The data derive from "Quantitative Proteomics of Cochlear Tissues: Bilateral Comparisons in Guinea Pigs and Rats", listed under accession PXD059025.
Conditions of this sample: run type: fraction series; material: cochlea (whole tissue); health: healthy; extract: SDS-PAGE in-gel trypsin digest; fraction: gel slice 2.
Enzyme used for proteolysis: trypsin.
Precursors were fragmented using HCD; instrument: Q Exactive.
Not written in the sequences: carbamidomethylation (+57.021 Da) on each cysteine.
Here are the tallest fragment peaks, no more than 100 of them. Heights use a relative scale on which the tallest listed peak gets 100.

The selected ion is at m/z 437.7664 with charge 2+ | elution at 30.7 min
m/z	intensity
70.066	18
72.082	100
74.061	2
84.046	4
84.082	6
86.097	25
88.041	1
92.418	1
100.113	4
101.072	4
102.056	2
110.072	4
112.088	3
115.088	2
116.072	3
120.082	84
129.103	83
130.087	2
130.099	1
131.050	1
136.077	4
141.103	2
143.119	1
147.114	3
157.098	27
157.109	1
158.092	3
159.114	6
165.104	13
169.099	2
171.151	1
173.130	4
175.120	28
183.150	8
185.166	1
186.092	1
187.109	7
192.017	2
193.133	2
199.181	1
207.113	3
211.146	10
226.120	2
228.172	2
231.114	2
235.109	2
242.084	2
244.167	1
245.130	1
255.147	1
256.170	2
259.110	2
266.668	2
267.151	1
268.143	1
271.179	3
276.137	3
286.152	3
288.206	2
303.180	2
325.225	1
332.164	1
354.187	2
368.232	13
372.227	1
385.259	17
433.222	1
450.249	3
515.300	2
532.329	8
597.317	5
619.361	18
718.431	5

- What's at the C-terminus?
  Arginine (R)

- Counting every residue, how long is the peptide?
  Residues: 8.

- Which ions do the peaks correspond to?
  * 70.066 = imm(P)
* 72.082 = imm(V)
* 86.097 = imm(L/I)
* 112.088 = imm(R-17)
* 120.082 = imm(F)
* 129.103 = a2
* 157.098 = b2
* 157.109 = y1-18
* 158.092 = y1-17
* 159.114 = VS-28 internal
* 169.099 = VS-18 internal
* 175.120 = y1
* 183.150 = PI-28 internal
* 187.109 = VS internal
* 207.113 = SF-28 internal
* 211.146 = PI internal
* 228.172 = a3
* 235.109 = SF internal
* 245.130 = FP internal
* 256.170 = b3
* 266.668 = y4(2+)
* 271.179 = y2-17
* 288.206 = y2
* 332.164 = SFP internal
* 368.232 = y3-17
* 385.259 = y3
* 515.300 = y4-17
* 532.329 = y4
* 619.361 = y5
* 718.431 = y6

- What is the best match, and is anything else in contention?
  GVVSFPIR
Confidence in the match: firm, 99%
Competing matches: none

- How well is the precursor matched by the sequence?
  By calculation the m/z is 437.7609, which means an error of +12.6 ppm.

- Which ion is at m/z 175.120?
  m/z: 175.120 | Ion: y1 | Description: the last residue (R), charge 1+